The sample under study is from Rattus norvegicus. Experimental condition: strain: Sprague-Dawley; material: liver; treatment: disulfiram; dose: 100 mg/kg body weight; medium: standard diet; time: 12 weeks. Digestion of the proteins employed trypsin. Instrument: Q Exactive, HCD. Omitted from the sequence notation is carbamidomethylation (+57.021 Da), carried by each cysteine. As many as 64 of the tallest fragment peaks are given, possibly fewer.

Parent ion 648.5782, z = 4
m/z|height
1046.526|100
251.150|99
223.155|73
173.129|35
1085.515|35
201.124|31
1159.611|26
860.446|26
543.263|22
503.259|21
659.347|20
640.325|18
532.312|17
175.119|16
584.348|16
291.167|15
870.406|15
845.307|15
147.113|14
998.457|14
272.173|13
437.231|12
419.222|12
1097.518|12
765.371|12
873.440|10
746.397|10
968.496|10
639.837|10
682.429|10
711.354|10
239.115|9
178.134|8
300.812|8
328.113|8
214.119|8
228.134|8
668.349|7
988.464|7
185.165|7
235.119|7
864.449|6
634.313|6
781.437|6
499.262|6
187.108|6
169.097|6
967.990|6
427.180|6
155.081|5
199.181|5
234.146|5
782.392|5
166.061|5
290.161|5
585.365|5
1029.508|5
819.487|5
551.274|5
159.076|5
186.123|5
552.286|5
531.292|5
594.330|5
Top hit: VTM(ox)ATHPDGFRLEGPLAAAHSSGPR, probability 0.90
Mods: oxidation on M3
Error: +4.9 ppm
Bonds covered: 8 of 24
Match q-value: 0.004
Measured neutral mass: 2590.284 Da
Ion assignments:
m/z 175.119: y1
m/z 272.173: y2
m/z 503.259: y5
m/z 640.325: y6
m/z 711.354: y7
m/z 782.392: y8
m/z 967.990: y19^2
m/z 201.124: b2
m/z 765.371: y8-17
m/z 552.286: y12-17^2
m/z 173.129: a2
m/z 214.119: int. AAA
m/z 968.496: y19^2 isotope
Likely interfering peptide: HLWNVDLQGSK [z=2] - y1 147.113, y2 234.146, b2 251.150, y3 291.167, y4 419.222, b3 437.231, y5 532.312, b4 551.274, y8 860.446, y9 1046.526, y10 1159.611